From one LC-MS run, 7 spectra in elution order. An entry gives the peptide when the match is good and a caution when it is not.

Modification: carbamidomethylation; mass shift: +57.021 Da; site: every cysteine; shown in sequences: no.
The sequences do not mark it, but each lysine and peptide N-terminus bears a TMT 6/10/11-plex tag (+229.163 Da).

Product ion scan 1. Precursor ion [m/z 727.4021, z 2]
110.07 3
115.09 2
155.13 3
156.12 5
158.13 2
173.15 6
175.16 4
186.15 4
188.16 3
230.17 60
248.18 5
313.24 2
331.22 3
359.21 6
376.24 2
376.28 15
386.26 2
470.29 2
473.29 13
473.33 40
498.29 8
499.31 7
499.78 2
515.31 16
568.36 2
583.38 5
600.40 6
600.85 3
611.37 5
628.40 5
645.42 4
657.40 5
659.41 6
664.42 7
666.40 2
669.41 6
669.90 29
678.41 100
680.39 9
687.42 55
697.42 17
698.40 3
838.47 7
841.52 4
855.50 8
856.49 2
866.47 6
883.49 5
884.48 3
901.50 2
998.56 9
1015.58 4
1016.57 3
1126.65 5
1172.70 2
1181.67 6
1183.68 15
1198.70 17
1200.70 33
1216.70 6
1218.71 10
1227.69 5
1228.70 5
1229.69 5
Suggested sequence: ERLS(+79.97)WPK
Posterior probability: 99%
Other candidates: -
Annotated peaks:
110.07 3 ?
115.09 2 ?
155.13 3 ?
156.12 5 ?
158.13 2 ?
173.15 6 ?
175.16 4 ?
186.15 4 ?
188.16 3 ?
230.17 60 whole tag
248.18 5 ?
313.24 2 ?
331.22 3 a1
359.21 6 b1
376.24 2 ?
376.28 15 y1
386.26 2 ?
470.29 2 ?
473.29 13 ?
473.33 40 y2
498.29 8 b2-NH3
499.31 7 y6-H3PO4²⁺
499.78 2 ?
515.31 16 b2
568.36 2 ?
583.38 5 ?
600.40 6 a3
600.85 3 ?
611.37 5 b3-NH3
628.40 5 b3
645.42 4 ?
657.40 5 ?
659.41 6 y3
664.42 7 ?
666.40 2 ?
669.41 6 ?
669.90 29 ?
678.41 100 p-H3PO4²⁺
680.39 9 ?
687.42 55 ?
697.42 17 b4-H3PO4
698.40 3 ?
838.47 7 ?
841.52 4 y5-H3PO4
855.50 8 ?
856.49 2 ?
866.47 6 ?
883.49 5 b5-H3PO4
884.48 3 ?
901.50 2 ?
998.56 9 ?
1015.58 4 ?
1016.57 3 ?
1126.65 5 ?
1172.70 2 ?
1181.67 6 ?
1183.68 15 ?
1198.70 17 ?
1200.70 33 ?
1216.70 6 ?
1218.71 10 ?
1227.69 5 ?
1228.70 5 ?
1229.69 5 ?

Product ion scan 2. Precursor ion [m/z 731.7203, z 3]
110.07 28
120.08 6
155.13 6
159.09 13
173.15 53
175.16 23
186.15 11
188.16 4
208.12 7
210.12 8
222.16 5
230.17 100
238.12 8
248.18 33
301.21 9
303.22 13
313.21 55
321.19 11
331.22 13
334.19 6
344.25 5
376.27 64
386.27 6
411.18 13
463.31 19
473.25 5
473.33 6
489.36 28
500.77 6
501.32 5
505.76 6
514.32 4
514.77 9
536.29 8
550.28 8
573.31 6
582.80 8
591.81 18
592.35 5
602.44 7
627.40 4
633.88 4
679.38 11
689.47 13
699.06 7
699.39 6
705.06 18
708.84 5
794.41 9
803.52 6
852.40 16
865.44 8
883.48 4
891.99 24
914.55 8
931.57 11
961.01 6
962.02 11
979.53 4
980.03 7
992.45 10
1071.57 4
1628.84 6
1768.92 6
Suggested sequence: T(+79.97)PPRWAEDQNSLLK
Posterior probability: 99%
Other candidates: -
Annotated peaks:
110.07 28 ?
120.08 6 ?
155.13 6 ?
159.09 13 imm. W
173.15 53 ?
175.16 23 ?
186.15 11 ?
188.16 4 ?
208.12 7 ?
210.12 8 ?
222.16 5 ?
230.17 100 whole tag
238.12 8 ?
248.18 33 ?
301.21 9 ?
303.22 13 ?
313.21 55 ?
321.19 11 ?
331.22 13 ?
334.19 6 ?
344.25 5 ?
376.27 64 y1
386.27 6 ?
411.18 13 b1
463.31 19 ?
473.25 5 ?
473.33 6 ?
489.36 28 y2
500.77 6 ?
501.32 5 ?
505.76 6 ?
514.32 4 ?
514.77 9 ?
536.29 8 ?
550.28 8 ?
573.31 6 ?
582.80 8 b8-H3PO4²⁺
591.81 18 ?
592.35 5 ?
602.44 7 y3
627.40 4 ?
633.88 4 ?
679.38 11 ?
689.47 13 y4
699.06 7 p-H3PO4³⁺
699.39 6 ?
705.06 18 ?
708.84 5 ?
794.41 9 ?
803.52 6 y5
852.40 16 ?
865.44 8 ?
883.48 4 y13-NH3²⁺
891.99 24 y13²⁺
914.55 8 y6-NH3
931.57 11 y6
961.01 6 ?
962.02 11 ?
979.53 4 ?
980.03 7 ?
992.45 10 ?
1071.57 4 ?
1628.84 6 ?
1768.92 6 ?

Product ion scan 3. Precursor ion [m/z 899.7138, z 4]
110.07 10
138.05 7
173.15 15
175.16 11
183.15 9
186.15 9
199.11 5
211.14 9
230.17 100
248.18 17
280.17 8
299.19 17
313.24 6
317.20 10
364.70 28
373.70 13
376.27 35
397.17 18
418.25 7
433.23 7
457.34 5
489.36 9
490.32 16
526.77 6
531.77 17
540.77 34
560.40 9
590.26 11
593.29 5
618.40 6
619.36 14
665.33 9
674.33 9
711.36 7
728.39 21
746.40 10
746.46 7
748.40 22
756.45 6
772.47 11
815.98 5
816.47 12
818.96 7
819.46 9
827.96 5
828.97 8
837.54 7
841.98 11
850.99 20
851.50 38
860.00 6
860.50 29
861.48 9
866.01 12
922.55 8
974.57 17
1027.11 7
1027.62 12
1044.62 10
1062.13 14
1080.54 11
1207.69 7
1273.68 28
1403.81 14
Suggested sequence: RTGS(+79.97)DHTNPTS(+79.97)PLLVKPSDLLEENK
Posterior probability: 50%
Other candidates: RT(+79.97)GSDHTNPTS(+79.97)PLLVKPSDLLEENK [25%]; RTGSDHT(+79.97)NPTS(+79.97)PLLVKPSDLLEENK [10%]; RTGS(+79.97)DHTNPT(+79.97)SPLLVKPSDLLEENK [5%]
The peaks do not settle the modification site.
Annotated peaks under the best match:
110.07 10 imm. H
138.05 7 ?
173.15 15 ?
175.16 11 ?
183.15 9 ?
186.15 9 ?
199.11 5 ?
211.14 9 ?
230.17 100 whole tag
248.18 17 ?
280.17 8 ?
299.19 17 ?
313.24 6 ?
317.20 10 ?
364.70 28 b5-H3PO4²⁺
373.70 13 ?
376.27 35 y1
397.17 18 ?
418.25 7 ?
433.23 7 b6-H3PO4²⁺
457.34 5 ?
489.36 9 ?
490.32 16 y2
526.77 6 ?
531.77 17 ?
540.77 34 b8-H3PO4²⁺
560.40 9 ?
590.26 11 ?
593.29 5 ?
618.40 6 ?
619.36 14 y3
665.33 9 ?
674.33 9 ?
711.36 7 ?
728.39 21 b5-H3PO4
746.40 10 ?
746.46 7 ?
748.40 22 y4
756.45 6 ?
772.47 11 ?
815.98 5 y10²⁺
816.47 12 ?
818.96 7 ?
819.46 9 ?
827.96 5 ?
828.97 8 ?
837.54 7 ?
841.98 11 ?
850.99 20 ?
851.50 38 ?
860.00 6 ?
860.50 29 ?
861.48 9 y5
866.01 12 ?
922.55 8 ?
974.57 17 y6
1027.11 7 y14²⁺
1027.62 12 y14²⁺+i
1044.62 10 ?
1062.13 14 ?
1080.54 11 b8-H3PO4
1207.69 7 ?
1273.68 28 y9
1403.81 14 ?

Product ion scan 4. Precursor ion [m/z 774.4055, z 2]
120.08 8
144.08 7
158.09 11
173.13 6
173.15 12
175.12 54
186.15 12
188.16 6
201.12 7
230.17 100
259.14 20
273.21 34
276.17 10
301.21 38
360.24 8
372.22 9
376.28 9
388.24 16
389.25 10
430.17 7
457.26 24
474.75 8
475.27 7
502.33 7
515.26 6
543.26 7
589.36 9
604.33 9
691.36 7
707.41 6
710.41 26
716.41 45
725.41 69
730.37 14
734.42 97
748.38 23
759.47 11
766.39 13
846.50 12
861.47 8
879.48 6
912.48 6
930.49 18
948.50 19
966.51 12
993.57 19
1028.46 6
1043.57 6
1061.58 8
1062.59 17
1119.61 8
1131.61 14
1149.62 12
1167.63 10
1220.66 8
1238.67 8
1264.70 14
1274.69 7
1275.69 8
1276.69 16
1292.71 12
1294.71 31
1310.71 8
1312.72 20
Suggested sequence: ASS(+79.97)FSGISILTR
Posterior probability: 95%
Other candidates: -
Annotated peaks:
120.08 8 imm. F
144.08 7 ?
158.09 11 y1-NH3
173.13 6 int IS-CO
173.15 12 ?
175.12 54 y1
186.15 12 ?
188.16 6 ?
201.12 7 int IS
230.17 100 whole tag
259.14 20 y2-NH3
273.21 34 a1
276.17 10 y2
301.21 38 b1
360.24 8 a2
372.22 9 y3-NH3
376.28 9 ?
388.24 16 b2
389.25 10 y3
430.17 7 ?
457.26 24 b3-H3PO4
474.75 8 ?
475.27 7 ?
502.33 7 y4
515.26 6 ?
543.26 7 ?
589.36 9 y5
604.33 9 b4-H3PO4
691.36 7 b5-H3PO4
707.41 6 ?
710.41 26 ?
716.41 45 ?
725.41 69 p-H3PO4²⁺
730.37 14 ?
734.42 97 ?
748.38 23 b6-H3PO4
759.47 11 y7
766.39 13 ?
846.50 12 y8
861.47 8 b7-H3PO4
879.48 6 ?
912.48 6 ?
930.49 18 ?
948.50 19 b8-H3PO4
966.51 12 ?
993.57 19 y9
1028.46 6 b8-H2O
1043.57 6 ?
1061.58 8 b9-H3PO4
1062.59 17 y10-H3PO4
1119.61 8 ?
1131.61 14 ?
1149.62 12 y11-H3PO4
1167.63 10 ?
1220.66 8 ?
1238.67 8 ?
1264.70 14 ?
1274.69 7 ?
1275.69 8 ?
1276.69 16 ?
1292.71 12 ?
1294.71 31 ?
1310.71 8 ?
1312.72 20 ?

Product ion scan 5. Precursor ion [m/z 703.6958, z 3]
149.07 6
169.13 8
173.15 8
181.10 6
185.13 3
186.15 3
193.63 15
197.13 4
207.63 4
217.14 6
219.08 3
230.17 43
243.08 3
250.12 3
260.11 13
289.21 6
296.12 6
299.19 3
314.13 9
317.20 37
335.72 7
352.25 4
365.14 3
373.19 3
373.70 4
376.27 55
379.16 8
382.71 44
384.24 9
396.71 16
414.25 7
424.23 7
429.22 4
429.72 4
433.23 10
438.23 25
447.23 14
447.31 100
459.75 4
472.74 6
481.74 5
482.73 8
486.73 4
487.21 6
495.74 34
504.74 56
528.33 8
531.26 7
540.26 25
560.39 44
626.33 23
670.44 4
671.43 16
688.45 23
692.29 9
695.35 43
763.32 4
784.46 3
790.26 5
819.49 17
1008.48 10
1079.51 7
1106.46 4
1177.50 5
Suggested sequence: SPPDS(+79.97)PTDALMQLAK
Posterior probability: 98%
Other candidates: -
Annotated peaks:
149.07 6 ?
169.13 8 ?
173.15 8 ?
181.10 6 ?
185.13 3 int AL
186.15 3 ?
193.63 15 ?
197.13 4 ?
207.63 4 ?
217.14 6 ?
219.08 3 ?
230.17 43 whole tag
243.08 3 ?
250.12 3 ?
260.11 13 int MQ
289.21 6 a1
296.12 6 int PTD-H2O
299.19 3 ?
314.13 9 int PTD
317.20 37 b1
335.72 7 ?
352.25 4 ?
365.14 3 ?
373.19 3 int LMQ
373.70 4 ?
376.27 55 y1
379.16 8 ?
382.71 44 ?
384.24 9 ?
396.71 16 ?
414.25 7 b2
424.23 7 ?
429.22 4 ?
429.72 4 ?
433.23 10 ?
438.23 25 ?
447.23 14 ?
447.31 100 y2
459.75 4 ?
472.74 6 ?
481.74 5 ?
482.73 8 ?
486.73 4 ?
487.21 6 ?
495.74 34 ?
504.74 56 ?
528.33 8 ?
531.26 7 ?
540.26 25 ?
560.39 44 y3
626.33 23 b4
670.44 4 y4-H2O
671.43 16 y4-NH3
688.45 23 y4
692.29 9 ?
695.35 43 b5-H3PO4
763.32 4 ?
784.46 3 ?
790.26 5 ?
819.49 17 y5
1008.48 10 b8-H3PO4
1079.51 7 b9-H3PO4
1106.46 4 b8
1177.50 5 b9

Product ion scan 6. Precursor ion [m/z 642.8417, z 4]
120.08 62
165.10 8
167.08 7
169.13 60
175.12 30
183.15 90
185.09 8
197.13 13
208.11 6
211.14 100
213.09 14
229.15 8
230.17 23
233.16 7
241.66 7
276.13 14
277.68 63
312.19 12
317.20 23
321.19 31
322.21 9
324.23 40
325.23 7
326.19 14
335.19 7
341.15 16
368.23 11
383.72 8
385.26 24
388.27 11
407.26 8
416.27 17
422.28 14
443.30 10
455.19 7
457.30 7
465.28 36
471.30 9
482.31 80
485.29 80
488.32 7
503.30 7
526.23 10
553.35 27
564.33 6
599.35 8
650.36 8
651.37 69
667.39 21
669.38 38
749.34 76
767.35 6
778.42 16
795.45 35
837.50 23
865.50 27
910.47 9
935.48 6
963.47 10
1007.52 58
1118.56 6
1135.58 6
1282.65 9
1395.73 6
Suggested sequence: SVS(+79.97)PSPVPLLFQPDQNAPPIR
Posterior probability: 85%
Other candidates: SVSPS(+79.97)PVPLLFQPDQNAPPIR [15%]
The peaks do not settle the modification site.
Annotated peaks under the best match:
120.08 62 imm. F
165.10 8 ?
167.08 7 int PS-H2O
169.13 60 int PV-CO
175.12 30 y1
183.15 90 int PL-CO
185.09 8 int PS
197.13 13 int PV
208.11 6 ?
211.14 100 int PL
213.09 14 int PD
229.15 8 ?
230.17 23 whole tag
233.16 7 ?
241.66 7 y4²⁺
276.13 14 int FQ
277.68 63 ?
312.19 12 ?
317.20 23 b1
321.19 31 ?
322.21 9 ?
324.23 40 int PLL
325.23 7 ?
326.19 14 ?
335.19 7 ?
341.15 16 int QPD
368.23 11 y3-NH3
383.72 8 ?
385.26 24 y3
388.27 11 a2
407.26 8 int PVPL
416.27 17 b2
422.28 14 ?
443.30 10 ?
455.19 7 int PDQN
457.30 7 ?
465.28 36 y4-NH3
471.30 9 int PLLF
482.31 80 y4
485.29 80 b3-H3PO4
488.32 7 ?
503.30 7 ?
526.23 10 int PDQNA
553.35 27 y5
564.33 6 ?
599.35 8 int PLLFQ
650.36 8 y6-NH3
651.37 69 ?
667.39 21 y6
669.38 38 b5-H3PO4
749.34 76 b5-H2O
767.35 6 b5
778.42 16 y7-NH3
795.45 35 y7
837.50 23 ?
865.50 27 b7-H3PO4
910.47 9 y8
935.48 6 a7
963.47 10 b7
1007.52 58 y9
1118.56 6 y10-NH3
1135.58 6 y10
1282.65 9 y11
1395.73 6 y12

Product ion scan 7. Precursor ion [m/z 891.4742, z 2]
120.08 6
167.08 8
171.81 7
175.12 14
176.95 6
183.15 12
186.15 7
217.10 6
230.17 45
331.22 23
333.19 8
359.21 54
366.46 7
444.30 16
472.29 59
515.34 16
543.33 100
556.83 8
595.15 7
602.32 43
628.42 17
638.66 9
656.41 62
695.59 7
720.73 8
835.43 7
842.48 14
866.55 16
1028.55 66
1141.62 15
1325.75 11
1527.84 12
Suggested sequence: ELALPLFS(+79.97)PATASR
Posterior probability: 99%
Other candidates: -
Annotated peaks:
120.08 6 imm. F
167.08 8 ?
171.81 7 ?
175.12 14 y1
176.95 6 ?
183.15 12 ?
186.15 7 ?
217.10 6 ?
230.17 45 whole tag
331.22 23 a1
333.19 8 y3
359.21 54 b1
366.46 7 ?
444.30 16 a2
472.29 59 b2
515.34 16 a3
543.33 100 b3
556.83 8 ?
595.15 7 ?
602.32 43 y6
628.42 17 a4
638.66 9 ?
656.41 62 b4
695.59 7 ?
720.73 8 ?
835.43 7 ?
842.48 14 p-H3PO4²⁺
866.55 16 b6
1028.55 66 y10-H3PO4
1141.62 15 y11-H3PO4
1325.75 11 y13-H3PO4
1527.84 12 ?

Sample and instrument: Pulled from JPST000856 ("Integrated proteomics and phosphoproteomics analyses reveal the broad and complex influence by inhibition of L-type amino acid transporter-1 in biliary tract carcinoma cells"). The sample was prepared from Homo sapiens. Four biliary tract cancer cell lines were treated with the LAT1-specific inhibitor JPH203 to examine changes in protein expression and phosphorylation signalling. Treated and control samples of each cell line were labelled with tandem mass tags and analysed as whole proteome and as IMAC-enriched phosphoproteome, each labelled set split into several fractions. Digest: trypsin. The instrument in this experiment was Q Exactive.